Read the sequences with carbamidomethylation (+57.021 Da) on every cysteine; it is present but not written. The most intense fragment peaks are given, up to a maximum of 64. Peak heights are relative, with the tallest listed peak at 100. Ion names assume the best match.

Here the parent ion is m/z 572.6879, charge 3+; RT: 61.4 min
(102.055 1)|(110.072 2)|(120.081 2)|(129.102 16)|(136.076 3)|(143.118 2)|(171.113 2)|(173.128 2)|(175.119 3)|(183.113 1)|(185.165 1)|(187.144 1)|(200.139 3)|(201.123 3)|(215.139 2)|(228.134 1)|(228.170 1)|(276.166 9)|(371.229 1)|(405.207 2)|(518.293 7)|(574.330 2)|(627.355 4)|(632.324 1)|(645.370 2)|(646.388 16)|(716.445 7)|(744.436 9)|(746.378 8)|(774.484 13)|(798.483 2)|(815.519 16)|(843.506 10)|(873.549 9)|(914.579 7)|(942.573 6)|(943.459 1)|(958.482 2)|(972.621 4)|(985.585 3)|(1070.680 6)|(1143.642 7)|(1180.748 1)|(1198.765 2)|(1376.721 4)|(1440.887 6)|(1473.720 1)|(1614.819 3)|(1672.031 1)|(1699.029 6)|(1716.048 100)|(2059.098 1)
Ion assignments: {"immonium E": 102.055, "y1": 175.119, "y2": 276.166, "internal-KIE": 371.229, "y3": 405.207, "y4": 518.293, "b5": 574.330, "b6-H2O": 627.355, "b6": 645.370, "y5": 646.388, "a7": 716.445, "b7": 744.436, "y6": 774.484, "b8": 843.506, "y7": 873.549, "a9": 914.579, "b9": 942.573, "y8": 972.621, "b11-H2O": 1180.748, "b11": 1198.765, "b13": 1440.887, "prec": 1716.048}
Best candidate: SRTTKAVVVKKIETR
Estimated confidence: 99%
Other possibilities: nothing close
Molecular formula: C74H138N24O22
Theoretical neutral mass: 1715.0418 Da
Intensity explained: 68%
Backbone bonds with an ion: 10 of 14
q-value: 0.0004
Order not shown by the fragments: S1-K5

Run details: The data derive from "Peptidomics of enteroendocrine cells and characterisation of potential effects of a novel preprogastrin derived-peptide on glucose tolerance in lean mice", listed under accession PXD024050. Source organism: Mus musculus. The peptides were analyzed without enzymatic digestion. Instrument of acquisition: Q Exactive.